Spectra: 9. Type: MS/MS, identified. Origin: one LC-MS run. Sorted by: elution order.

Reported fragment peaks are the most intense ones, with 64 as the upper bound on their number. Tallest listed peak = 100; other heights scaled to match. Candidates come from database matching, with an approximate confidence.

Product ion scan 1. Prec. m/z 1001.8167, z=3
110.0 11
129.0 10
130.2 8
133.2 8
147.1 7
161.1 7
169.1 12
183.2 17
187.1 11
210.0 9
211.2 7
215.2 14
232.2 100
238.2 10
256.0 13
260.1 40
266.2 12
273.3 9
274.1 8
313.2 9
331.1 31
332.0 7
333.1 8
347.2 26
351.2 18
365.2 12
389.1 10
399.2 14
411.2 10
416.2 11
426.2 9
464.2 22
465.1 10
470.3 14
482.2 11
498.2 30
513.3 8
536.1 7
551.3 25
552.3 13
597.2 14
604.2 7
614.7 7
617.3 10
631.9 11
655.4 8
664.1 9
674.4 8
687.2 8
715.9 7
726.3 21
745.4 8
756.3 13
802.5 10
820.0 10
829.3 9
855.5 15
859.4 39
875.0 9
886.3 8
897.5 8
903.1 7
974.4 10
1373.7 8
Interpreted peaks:
147.1 y1 +K
551.3 y5
664.1 y6 +L
536.1 y10^2
260.1 b2 +C(cam)V
331.1 b3 +A
614.7 b11^2
389.1 y3-H2O
313.2 b3-H2O
133.2 a1
232.2 a2
110.0 immonium H
Call: C(cam)VAC(cam)DASKPTHKPIAEAPSAFTLGSEMK (90%)

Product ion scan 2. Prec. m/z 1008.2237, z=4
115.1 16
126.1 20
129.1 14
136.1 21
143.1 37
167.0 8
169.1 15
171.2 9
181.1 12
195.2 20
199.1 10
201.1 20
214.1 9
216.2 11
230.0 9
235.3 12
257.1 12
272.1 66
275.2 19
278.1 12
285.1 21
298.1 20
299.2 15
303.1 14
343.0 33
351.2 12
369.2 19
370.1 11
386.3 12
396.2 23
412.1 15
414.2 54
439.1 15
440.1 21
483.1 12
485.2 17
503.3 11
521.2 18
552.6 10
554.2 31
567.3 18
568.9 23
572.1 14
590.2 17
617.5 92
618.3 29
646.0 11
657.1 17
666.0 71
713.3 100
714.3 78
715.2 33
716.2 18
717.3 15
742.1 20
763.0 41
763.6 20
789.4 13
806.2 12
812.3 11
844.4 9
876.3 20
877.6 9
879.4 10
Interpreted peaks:
275.2 y2 +KK
713.3 y6
876.3 y7 +Y
568.9 y9^2 +PY
617.5 y10^2 +P
666.0 y11^2 +P
763.0 y13^2 +PP
143.1 b2 +AA
272.1 b3 +E
343.0 b4 +A
414.2 b5 +A
485.2 b6 +A
129.1 y1-H2O
257.1 y2-H2O
396.2 b5-H2O
554.2 b7-H2O
136.1 immonium Y
Call: AAEAAASAYYNPGNPHNVYMPTSQPPPPPYYPPEDKK (90%)

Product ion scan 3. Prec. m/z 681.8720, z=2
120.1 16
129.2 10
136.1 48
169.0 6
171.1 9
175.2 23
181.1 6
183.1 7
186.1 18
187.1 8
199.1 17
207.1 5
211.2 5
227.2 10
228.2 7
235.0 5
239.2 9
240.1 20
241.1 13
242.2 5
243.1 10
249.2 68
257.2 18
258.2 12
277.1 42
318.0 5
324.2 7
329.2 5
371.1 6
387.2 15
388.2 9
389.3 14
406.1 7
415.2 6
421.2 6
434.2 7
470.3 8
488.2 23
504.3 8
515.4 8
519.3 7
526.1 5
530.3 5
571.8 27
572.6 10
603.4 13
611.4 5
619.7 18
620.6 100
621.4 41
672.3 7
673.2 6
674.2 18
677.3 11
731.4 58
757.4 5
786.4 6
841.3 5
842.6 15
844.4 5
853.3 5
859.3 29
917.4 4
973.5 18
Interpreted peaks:
175.2 y1 +R
389.3 y3 +TL
488.2 y4 +V
603.4 y5 +D
674.2 y6 +A
731.4 y7 +G
859.3 y8 +Q
973.5 y9 +N
277.1 b2 +YL
504.3 b4 +LN
470.3 y4-H2O
841.3 y8-H2O
672.3 b6-NH3
249.2 a2
Call: YLLNQGADVTLR (99%)

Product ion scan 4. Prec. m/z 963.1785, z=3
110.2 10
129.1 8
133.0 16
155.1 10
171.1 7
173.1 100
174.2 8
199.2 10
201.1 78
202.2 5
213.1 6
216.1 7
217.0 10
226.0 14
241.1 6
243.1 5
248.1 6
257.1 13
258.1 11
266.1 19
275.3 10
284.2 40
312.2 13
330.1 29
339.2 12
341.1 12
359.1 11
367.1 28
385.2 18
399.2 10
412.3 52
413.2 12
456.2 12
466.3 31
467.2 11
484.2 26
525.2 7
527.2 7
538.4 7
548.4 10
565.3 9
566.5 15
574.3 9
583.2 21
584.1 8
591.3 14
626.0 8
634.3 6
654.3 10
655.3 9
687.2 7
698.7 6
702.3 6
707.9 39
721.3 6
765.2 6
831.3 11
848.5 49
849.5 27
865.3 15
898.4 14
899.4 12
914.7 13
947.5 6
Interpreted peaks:
275.3 y2 +QK
412.3 y3 +H
525.2 y4 +L
848.5 y7 +PLL
947.5 y8 +V
538.4 y9^2 +K
707.9 y13^2
865.3 y16^2 +AED
201.1 b2 +SL
330.1 b3 +E
129.1 y1-H2O
257.1 y2-H2O
312.2 b3-H2O
399.2 b4-H2O
173.1 a2
914.7 y17^2 or b26^3
110.2 immonium H
413.2 y3 M+1
849.5 y7 M+1
Call: SLESC(cam)PGETVVAEDPAGLKVPLLLHQK (90%)

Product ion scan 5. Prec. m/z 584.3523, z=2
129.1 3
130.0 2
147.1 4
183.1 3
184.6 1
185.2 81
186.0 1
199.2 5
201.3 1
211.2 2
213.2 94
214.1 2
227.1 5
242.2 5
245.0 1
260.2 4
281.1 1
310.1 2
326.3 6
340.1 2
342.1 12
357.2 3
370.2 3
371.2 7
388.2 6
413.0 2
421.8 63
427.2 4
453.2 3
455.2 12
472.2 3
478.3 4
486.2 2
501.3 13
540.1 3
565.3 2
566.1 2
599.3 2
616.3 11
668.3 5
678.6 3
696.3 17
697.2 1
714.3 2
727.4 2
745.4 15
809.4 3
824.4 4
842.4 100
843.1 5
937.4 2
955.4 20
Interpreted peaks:
147.1 y1 +K
260.2 y2 +L
388.2 y3 +Q
501.3 y4 +L
616.3 y5 +D
745.4 y6 +E
842.4 y7 +P
421.8 y7^2
955.4 y8 +L
478.3 y8^2
213.2 b2 +IV
326.3 b3 +L
129.1 y1-H2O
242.2 y2-H2O
370.2 y3-H2O
371.2 y3-NH3
599.3 y5-NH3
727.4 y6-H2O
824.4 y7-H2O
185.2 a2
Call: IVLPEDLQLK (99%)

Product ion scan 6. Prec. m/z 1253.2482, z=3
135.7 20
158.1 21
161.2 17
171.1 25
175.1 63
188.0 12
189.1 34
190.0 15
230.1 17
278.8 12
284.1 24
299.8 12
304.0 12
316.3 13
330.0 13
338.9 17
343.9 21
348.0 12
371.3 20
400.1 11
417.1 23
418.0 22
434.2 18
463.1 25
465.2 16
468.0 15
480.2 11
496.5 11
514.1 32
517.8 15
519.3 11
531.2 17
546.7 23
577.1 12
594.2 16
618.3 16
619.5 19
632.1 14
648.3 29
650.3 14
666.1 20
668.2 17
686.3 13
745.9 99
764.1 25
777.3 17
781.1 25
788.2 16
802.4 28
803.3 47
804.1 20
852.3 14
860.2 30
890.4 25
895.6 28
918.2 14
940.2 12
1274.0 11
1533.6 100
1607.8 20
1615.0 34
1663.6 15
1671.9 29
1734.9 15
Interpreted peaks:
175.1 y1 +R
802.4 y8
189.1 b2 +TS
417.1 b4 +LD
531.2 b5 +N
1734.9 b34^2
158.1 y1-NH3
171.1 b2-H2O
284.1 b3-H2O
940.2 b18^2 or y18^2
Call: TSLDNYSDTTSYVSSVASTSSDRIPSAYPAGLSSDR (90%)

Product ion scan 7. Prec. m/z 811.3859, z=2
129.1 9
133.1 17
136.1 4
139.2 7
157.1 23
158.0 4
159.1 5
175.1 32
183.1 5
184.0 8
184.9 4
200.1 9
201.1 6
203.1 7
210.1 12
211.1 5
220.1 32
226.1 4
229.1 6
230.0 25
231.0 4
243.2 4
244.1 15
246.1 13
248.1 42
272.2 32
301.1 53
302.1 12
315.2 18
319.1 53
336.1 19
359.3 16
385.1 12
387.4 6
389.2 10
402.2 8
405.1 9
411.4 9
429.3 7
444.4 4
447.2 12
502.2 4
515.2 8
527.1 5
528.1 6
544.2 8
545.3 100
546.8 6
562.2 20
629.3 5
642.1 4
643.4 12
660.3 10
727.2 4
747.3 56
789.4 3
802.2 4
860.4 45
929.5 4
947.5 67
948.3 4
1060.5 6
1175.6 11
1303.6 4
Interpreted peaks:
175.1 y1 +R
246.1 y2 +A
359.3 y3 +L
545.3 y4 +W
660.3 y5 +D
747.3 y6 +S
860.4 y7 +I
947.5 y8 +S
1175.6 y10 +DL
1303.6 y11 +Q
248.1 b2 +C(cam)S
319.1 b3 +A
447.2 b4 +Q
562.2 b5 +D
157.1 y1-H2O
229.1 y2-NH3
929.5 y8-H2O
230.0 b2-H2O
301.1 b3-H2O
544.2 b5-H2O
133.1 a1
220.1 a2
643.4 y5-NH3 or y11-H2O^2
159.1 immonium W
948.3 y8 M+1
Call: C(cam)SAQDLSISDWLAR (99%)

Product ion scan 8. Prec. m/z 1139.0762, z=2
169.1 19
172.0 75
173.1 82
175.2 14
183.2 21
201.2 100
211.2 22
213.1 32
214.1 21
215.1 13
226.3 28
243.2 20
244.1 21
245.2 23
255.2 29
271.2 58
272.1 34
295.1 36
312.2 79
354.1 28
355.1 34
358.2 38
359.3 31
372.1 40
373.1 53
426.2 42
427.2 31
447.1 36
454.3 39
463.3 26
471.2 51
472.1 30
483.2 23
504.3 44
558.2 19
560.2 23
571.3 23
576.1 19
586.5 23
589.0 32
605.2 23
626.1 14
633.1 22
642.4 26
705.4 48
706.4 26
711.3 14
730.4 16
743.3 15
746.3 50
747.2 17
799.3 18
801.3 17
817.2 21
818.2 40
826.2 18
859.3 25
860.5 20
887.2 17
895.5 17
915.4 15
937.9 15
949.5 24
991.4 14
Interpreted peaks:
504.3 y4
633.1 y5 +E
746.3 y6 +L
859.3 y7 +L
201.2 b2 +TV
372.1 b4 +GN
471.2 b5 +V
243.2 y2-H2O
244.1 y2-NH3
183.2 b2-H2O
354.1 b4-H2O
355.1 b4-NH3
454.3 b5-NH3
173.1 a2
747.2 y6 M+1
Call: TVGNVPDVYTQIMLLENENK (90%)

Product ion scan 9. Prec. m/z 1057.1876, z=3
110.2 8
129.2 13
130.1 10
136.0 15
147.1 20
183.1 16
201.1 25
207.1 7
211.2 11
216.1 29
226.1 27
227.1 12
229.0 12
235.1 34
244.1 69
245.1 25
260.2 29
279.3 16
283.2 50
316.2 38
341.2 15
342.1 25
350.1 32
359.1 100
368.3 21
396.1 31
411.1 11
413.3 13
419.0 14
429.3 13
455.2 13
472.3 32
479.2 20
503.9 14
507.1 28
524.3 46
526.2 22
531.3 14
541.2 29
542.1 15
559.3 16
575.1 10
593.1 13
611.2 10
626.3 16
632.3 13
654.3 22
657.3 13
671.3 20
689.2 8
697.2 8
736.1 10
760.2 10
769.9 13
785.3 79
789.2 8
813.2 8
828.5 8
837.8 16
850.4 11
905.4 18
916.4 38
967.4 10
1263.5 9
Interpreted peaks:
147.1 y1 +K
260.2 y2 +I
575.1 y5 +AED
785.3 y7 +PL
916.4 y8 +M
1263.5 y11 +PHI
632.3 y11^2
769.9 y13^2 +QF
967.4 y17^2
244.1 b2 +NE
359.1 b3 +D
472.3 b4 +L
559.3 b5 +S
671.3 y6-NH3
226.1 b2-H2O
342.1 b3-NH3
455.2 b4-NH3
541.2 b5-H2O
654.3 b6-H2O
216.1 a2
531.3 a5
110.2 immonium H
136.0 immonium Y
Call: NEDLSLDYASQPANLQFPHIMPLAEDIK (90%)

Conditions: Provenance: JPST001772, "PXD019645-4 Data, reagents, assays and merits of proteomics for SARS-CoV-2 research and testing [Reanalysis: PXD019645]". Digestion was done with trypsin. Spectra were acquired on Orbitrap Fusion Lumos. Expect fragment mass errors of up to 0.5 m/z.